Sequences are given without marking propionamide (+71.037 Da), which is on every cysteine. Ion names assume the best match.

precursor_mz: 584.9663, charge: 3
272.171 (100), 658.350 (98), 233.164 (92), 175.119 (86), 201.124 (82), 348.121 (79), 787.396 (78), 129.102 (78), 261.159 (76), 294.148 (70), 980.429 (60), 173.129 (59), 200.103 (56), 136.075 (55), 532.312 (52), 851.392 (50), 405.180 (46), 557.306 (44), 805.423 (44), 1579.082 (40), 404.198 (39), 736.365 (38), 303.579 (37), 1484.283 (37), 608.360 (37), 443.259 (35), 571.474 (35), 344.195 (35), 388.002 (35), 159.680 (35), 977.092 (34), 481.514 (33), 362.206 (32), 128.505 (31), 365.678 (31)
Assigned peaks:
- 233.164: a2
- 787.396: y7-CH4SO
- 129.102: y1-H2O
- 261.159: b2
- 294.148: y2
- 980.429: y8
- 532.312: b5
- 851.392: y7
- 405.180: y3-NH3
- 404.198: y3-H2O
- 736.365: y6
- 443.259: b4-H2O
- 344.195: b3-H2O
- 362.206: b3
ID: IFTVAQLEDNSIQM[Oxidation]K (99%)
Formula: C76H125N19O26S
Calculated mass: 1751.8764 Da
Mass error: +0.4 ppm
Share of listed intensity explained: 42%
Order not shown by the fragments: I1-F2, V4-A5, Q6-L7, N10-Q13, M14-K15

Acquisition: The sample was obtained from Bos taurus. Conditions of this sample: strain: German Holstein; material: kidney cortex and medulla; medium: total mixed ration, 15% crude protein. For digestion, trypsin was used. For these measurements the instrument was Q Exactive HF.